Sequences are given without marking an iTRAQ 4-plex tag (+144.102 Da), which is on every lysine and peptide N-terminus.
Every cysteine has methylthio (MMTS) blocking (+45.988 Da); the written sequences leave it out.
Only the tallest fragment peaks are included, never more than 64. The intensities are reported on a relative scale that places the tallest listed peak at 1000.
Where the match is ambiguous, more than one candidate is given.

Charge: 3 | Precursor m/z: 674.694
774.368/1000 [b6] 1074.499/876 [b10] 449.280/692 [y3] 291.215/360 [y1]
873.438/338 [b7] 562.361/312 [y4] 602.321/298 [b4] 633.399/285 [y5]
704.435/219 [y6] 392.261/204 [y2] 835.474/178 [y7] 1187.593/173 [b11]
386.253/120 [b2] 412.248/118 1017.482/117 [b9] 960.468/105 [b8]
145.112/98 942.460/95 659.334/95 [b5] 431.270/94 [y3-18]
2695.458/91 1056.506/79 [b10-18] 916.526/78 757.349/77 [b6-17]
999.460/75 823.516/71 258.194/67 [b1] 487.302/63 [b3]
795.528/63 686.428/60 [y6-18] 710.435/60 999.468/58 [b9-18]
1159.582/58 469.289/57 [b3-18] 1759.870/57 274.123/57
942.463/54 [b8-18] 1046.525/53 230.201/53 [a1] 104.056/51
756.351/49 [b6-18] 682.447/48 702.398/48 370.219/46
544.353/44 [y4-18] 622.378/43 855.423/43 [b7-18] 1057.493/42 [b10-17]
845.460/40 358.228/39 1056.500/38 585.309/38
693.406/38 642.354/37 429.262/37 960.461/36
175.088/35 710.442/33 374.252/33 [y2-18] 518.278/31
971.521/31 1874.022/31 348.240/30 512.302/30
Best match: LQTDGDVSGGIMAALGTK, 99%
Molecular formula: C80[13C]6H148N22[15N]2O29S | Matched intensity: 78% | Cleavages seen: 17 of 17 | Protein match: Fructose-1,6-bisphosphatase (glpX, A0A2W1K1G0) | Residues: 186-203 | Neutral mass: 2021.060 Da | Order taken from the database: none

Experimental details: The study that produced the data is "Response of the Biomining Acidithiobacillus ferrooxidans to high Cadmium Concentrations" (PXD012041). organism=Acidithiobacillus ferrooxidans ATCC 53993. Digestion: trypsin. Which instrument? TripleTOF 5600.